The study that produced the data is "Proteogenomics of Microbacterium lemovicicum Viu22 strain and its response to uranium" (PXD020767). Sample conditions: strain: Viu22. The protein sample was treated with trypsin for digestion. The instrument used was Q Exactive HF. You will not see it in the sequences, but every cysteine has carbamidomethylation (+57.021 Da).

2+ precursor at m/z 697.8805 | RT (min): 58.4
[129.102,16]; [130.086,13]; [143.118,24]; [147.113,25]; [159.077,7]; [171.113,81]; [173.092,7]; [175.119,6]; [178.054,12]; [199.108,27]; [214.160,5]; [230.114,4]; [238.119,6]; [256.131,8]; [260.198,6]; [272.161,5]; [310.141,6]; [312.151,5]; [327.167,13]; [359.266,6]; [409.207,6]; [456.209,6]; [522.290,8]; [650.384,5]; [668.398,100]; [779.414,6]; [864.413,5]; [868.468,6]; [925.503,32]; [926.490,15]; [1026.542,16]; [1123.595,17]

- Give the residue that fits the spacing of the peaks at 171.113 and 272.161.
  For a gap of 101.048, the match is threonine (T), with residue mass 101.048.

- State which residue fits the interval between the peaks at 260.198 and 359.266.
  gap=99.068; residue=valine (V); residue mass=99.068

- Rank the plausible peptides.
  VATPTGAEPPDVLK (0.99)

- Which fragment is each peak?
  y6 (668.398), b2 (171.113), y9 (925.503), TP internal (199.108), y1 (147.113), a2 (143.118), y11 (1123.595), y10 (1026.542), y1-H2O (129.102), PTGA internal (327.167), y1-NH3 (130.086), PPDVL internal (522.290), PTG internal (256.131), TG internal (159.077), AT internal (173.092), PPD internal (310.141), y8 (868.468), PPDV internal (409.207), y2 (260.198), y3 (359.266), PTGAE internal (456.209), PTG-H2O internal (238.119), y6-H2O (650.384), b3 (272.161), TGA internal (230.114)

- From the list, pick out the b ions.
  b2 and b3.